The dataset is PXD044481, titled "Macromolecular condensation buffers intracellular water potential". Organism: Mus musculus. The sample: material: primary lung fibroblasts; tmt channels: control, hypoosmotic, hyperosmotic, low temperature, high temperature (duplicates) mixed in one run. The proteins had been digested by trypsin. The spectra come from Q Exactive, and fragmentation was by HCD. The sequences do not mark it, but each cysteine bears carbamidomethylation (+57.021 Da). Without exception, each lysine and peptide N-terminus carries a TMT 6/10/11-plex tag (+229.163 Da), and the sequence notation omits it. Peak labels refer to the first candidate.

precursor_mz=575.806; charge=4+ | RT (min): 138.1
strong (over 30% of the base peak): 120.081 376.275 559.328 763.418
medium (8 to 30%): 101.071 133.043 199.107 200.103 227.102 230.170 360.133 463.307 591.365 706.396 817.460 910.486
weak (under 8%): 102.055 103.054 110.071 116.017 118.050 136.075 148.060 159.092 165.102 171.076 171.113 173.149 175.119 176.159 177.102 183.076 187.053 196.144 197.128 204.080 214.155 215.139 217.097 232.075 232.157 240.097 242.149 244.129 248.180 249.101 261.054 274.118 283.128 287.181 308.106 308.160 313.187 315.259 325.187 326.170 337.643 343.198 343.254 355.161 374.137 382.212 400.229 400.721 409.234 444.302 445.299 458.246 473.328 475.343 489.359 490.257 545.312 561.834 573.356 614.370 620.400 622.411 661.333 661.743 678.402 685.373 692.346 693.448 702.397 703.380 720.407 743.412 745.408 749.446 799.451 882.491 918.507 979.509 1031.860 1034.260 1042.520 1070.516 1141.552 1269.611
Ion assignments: 376.275 (y1 +K) | 463.307 (y2 +S) | 232.157 (y2++) | 591.365 (y3 +Q) | 720.407 (y4 +E) | 817.460 (y5 +P) | 409.234 (y5++) | 918.507 (y6 +T) | 343.254 (b1 +L) | 444.302 (b2 +T) | 559.328 (b3 +D) | 706.396 (b4 +F) | 763.418 (b5 +G) | 910.486 (b6 +F) | 1070.516 (b7 +C) | 1141.552 (b8 +A) | 1269.611 (b9 +Q) | 445.299 (y2-H2O) | 573.356 (y3-H2O) | 287.181 (y3-H2O++) | 702.397 (y4-H2O) | 703.380 (y4-NH3) | 799.451 (y5-H2O) | 400.229 (y5-H2O++) | 400.721 (y5-NH3++) | 745.408 (b5-H2O) | 315.259 (a1) | 678.402 (a4) | 882.491 (a6) | 1042.520 (a7) | 171.113 (TP-CO internal) | 197.128 (IT-H2O internal) | 199.107 (TP internal) | 200.103 (AQ internal) | 204.080 (CA-CO internal) | 214.155 (QI-CO internal) | 215.139 (IT internal) | 227.102 (PE internal) | 232.075 (CA internal) | 242.149 (QI internal) | 308.106 (FC internal) | 313.187 (AQI internal) | 325.187 (QIT-H2O internal) | 343.198 (QIT internal) | 355.161 (PEQ internal) | 360.133 (CAQ internal) | 101.071 (Q immonium) | 102.055 (E immonium) | 120.081 (F immonium) | 133.043 (C(cam) immonium) | 230.170 (whole tag)
Interpretation: LTDFGFCAQITPEQSK (confidence 99%)
Mods: only the fixed ones
Molecular formula: C97[13C]8H164N22[15N]2O31S
Calculated mass: 2299.1924 Da
Bonds covered: 15 of 15